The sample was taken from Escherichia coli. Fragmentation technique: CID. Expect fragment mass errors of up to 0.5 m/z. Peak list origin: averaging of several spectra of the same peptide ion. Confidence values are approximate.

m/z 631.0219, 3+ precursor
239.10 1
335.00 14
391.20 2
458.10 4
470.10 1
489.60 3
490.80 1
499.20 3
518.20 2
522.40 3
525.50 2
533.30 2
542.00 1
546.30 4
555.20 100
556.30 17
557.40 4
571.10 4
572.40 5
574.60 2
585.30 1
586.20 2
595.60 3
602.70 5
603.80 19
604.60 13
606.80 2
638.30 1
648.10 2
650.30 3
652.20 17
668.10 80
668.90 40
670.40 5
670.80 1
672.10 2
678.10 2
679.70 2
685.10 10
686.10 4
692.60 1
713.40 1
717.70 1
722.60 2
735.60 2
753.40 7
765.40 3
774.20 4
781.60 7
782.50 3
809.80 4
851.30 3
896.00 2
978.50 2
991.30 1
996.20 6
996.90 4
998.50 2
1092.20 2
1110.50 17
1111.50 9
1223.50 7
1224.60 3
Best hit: LTIC[Carbamidomethyl]TPYFNLPAILVR
Certainty: 0.90
Mods: carbamidomethylation on C4; Elemental formula: C89H143N21O22S; Intensity explained: 41%; Cleavages seen: 2 of 15; Stretches of unproven order: L1-N9, P11-R16
Explained peaks:
239.10 1 ?
335.00 14 y6++
391.20 2 ?
458.10 4 ?
470.10 1 ?
489.60 3 ?
490.80 1 ?
499.20 3 ?
518.20 2 ?
522.40 3 ?
525.50 2 ?
533.30 2 ?
542.00 1 ?
546.30 4 ?
555.20 100 ?
556.30 17 ?
557.40 4 ?
571.10 4 ?
572.40 5 ?
574.60 2 ?
585.30 1 ?
586.20 2 ?
595.60 3 ?
602.70 5 ?
603.80 19 ?
604.60 13 ?
606.80 2 ?
638.30 1 ?
648.10 2 ?
650.30 3 y6-H2O
652.20 17 y11++ or b11-H2O++
668.10 80 y6
668.90 40 y6 13C
670.40 5 ?
670.80 1 ?
672.10 2 ?
678.10 2 ?
679.70 2 ?
685.10 10 ?
686.10 4 ?
692.60 1 ?
713.40 1 ?
717.70 1 ?
722.60 2 ?
735.60 2 ?
753.40 7 ?
765.40 3 ?
774.20 4 ?
781.60 7 y7
782.50 3 ?
809.80 4 ?
851.30 3 ?
896.00 2 ?
978.50 2 ?
991.30 1 ?
996.20 6 ?
996.90 4 ?
998.50 2 ?
1092.20 2 ?
1110.50 17 b9
1111.50 9 b9 13C
1223.50 7 b10
1224.60 3 b10 13C